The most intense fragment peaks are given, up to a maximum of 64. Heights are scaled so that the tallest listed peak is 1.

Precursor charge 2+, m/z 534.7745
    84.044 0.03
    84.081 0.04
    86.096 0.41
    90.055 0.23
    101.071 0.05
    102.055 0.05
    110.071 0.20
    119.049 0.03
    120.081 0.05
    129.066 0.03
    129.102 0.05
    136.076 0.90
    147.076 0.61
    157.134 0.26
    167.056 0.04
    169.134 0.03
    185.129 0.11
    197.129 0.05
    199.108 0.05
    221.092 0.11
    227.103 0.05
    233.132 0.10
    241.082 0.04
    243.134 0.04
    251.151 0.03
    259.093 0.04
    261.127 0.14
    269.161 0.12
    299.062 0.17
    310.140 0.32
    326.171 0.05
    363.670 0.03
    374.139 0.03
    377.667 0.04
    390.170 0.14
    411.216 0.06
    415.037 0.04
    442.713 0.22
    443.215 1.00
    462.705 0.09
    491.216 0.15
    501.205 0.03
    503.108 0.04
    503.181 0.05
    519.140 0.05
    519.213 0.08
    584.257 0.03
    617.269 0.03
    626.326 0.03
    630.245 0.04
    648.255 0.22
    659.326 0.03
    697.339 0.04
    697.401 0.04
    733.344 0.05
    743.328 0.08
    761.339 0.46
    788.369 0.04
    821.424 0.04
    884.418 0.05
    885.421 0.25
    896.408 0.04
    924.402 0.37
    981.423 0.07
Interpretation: ALPEM(+15.99)EIHL (highly likely)
Chemical formula: C47H77N11O15S; Explained intensity: 18%; Cleavages seen: 2 of 8; Protein's organism: Homo sapiens
Marked peaks: 86.096: imm. L/I, 157.134: a(2), 442.713: y(7) 2+, 110.071: imm. H, 269.161: y(2), 185.129: b(2), 884.418: y(7), 102.055: imm. E, 84.044: imm. E-H2O, 251.151: y(2)-H2O
Likely interfering peptide: M(+15.99)LEEEIYGA, charge 2, m/z 535.74; its peaks: 90.055: y(1), 147.076: y(2), 261.127: b(2), 310.140: y(3), 390.170: b(3), 519.213: b(4), 648.255: b(5), 761.339: b(6), 924.402: b(7), 981.423: b(8)

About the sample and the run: The biological source of the sample is Homo sapiens. Sample details: run type: fraction series; strain: SK-N-MC expressing HLA-A*02:01; material: cells; health: Ewing sarcoma; treatment: interferon gamma; dose: 100 IU/mL; time: 24 h; extract: HLA class I peptides (bb7.2 immunoprecipitation); fraction: 8. The workflow contained no protease digestion step. Fragmentation: HCD; instrument: Orbitrap Fusion.